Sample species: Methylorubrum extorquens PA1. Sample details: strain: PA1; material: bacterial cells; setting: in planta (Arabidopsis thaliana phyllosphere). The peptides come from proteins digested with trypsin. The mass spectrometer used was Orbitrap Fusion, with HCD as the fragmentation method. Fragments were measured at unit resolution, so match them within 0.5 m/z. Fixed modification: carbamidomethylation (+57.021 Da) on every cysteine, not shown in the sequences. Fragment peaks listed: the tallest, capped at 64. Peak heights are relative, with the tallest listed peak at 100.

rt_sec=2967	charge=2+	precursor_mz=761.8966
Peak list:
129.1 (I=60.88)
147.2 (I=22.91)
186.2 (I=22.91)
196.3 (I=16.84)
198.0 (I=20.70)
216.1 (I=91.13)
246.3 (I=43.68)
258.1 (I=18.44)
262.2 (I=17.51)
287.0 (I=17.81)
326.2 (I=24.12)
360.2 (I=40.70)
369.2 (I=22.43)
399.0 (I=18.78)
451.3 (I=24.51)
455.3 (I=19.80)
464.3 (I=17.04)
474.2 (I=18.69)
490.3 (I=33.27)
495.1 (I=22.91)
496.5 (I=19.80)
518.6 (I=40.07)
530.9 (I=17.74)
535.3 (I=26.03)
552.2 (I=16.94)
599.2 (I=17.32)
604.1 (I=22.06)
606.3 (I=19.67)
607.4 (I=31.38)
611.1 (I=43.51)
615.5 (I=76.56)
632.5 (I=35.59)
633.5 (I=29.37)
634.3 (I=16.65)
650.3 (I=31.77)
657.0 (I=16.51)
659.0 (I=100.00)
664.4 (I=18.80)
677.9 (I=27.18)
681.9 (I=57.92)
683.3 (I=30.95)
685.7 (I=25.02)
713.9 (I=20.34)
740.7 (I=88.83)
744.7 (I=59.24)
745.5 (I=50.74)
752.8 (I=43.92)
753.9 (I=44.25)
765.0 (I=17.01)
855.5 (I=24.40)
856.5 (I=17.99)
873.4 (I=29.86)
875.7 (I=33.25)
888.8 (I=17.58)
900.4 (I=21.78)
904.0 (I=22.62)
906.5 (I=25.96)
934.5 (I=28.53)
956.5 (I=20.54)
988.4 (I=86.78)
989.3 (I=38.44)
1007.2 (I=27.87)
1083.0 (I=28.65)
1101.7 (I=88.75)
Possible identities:
1. [+43.0058]-YSKLDQINASNVK	80%
What each peak is:
  147.2 y1
  246.3 y2
  360.2 y3
  632.5 y6
  745.5 y7
  988.4 y9
  1101.7 y10
  615.5 y11++
  659.0 y12++
  535.3 b4
  650.3 b5
  129.1 y1-H2O
  855.5 y8-H2O
  873.4 y8 or b7-H2O
  752.8 precursor-H2O++
  989.3 y9 13C